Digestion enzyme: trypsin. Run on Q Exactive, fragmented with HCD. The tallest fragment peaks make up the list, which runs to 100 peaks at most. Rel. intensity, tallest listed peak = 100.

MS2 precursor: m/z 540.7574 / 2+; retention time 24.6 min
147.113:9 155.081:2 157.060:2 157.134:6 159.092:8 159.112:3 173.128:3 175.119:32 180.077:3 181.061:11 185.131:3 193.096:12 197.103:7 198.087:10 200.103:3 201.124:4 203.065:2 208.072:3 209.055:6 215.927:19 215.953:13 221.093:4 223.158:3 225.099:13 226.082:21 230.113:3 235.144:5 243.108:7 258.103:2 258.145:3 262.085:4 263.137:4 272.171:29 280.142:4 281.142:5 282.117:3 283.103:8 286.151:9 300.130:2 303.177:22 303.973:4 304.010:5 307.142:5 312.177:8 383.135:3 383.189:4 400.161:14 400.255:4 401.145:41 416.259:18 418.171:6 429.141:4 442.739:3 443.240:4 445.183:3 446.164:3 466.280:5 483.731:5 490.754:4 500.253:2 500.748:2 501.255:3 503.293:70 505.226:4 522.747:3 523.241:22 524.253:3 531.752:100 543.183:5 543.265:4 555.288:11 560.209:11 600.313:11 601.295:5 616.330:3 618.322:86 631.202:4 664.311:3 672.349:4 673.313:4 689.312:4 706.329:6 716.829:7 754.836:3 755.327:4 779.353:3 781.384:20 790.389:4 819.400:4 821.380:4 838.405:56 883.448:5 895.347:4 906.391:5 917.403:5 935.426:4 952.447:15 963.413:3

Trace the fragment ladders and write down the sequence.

The 2+ precursor ion, m/z 540.7574, has neutral mass 1079.500 Da.

y series, read from the C-terminus, starting from water plus a proton (19.018):
y1 175.119: +156.101 = R
y2 303.177: +128.058 = Q
y3 416.259: +113.082 = L/I
y4 503.293: +87.034 = S
y5 618.322: +115.029 = D
y6 781.384: +163.062 = Y
y7 838.405: +57.021 = G
y8 952.447: +114.042 = N
Delta mass, final y ion to intact peptide (MH+): 128.06 = Q

In the b series, reading runs from the N-terminus and begins at a proton (1.007):
b2 243.108: +242.101 = a gap that fits N + Q (order open)
b3 300.130: +57.022 = G
b 906.391: +606.261 = a gap (residues unknown)
What remains between the final b ion and the whole peptide (MH+, less water)? 156.11 = R

The spectrum matches QNGYDSLQR, whose calculated mass is 1079.500 Da. Note that the steps do not separate L from I.

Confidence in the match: 99%
Annotated peaks:
173.128 → internal SL-CO
175.119 → y1
193.096 → internal GY-CO
201.124 → internal SL
203.065 → internal DS
221.093 → internal GY
225.099 → b2-H2O
226.082 → b2-NH3
243.108 → b2
282.117 → b3-H2O
283.103 → b3-NH3
286.151 → y2-NH3
300.130 → b3
303.177 → y2
416.259 → y3
445.183 → b4-H2O
446.164 → b4-NH3
503.293 → y4
531.752 → precursor-H2O²⁺
560.209 → b5-H2O
600.313 → y5-H2O
601.295 → y5-NH3
618.322 → y5
781.384 → y6
821.380 → y7-NH3
838.405 → y7
906.391 → b8
935.426 → y8-NH3
952.447 → y8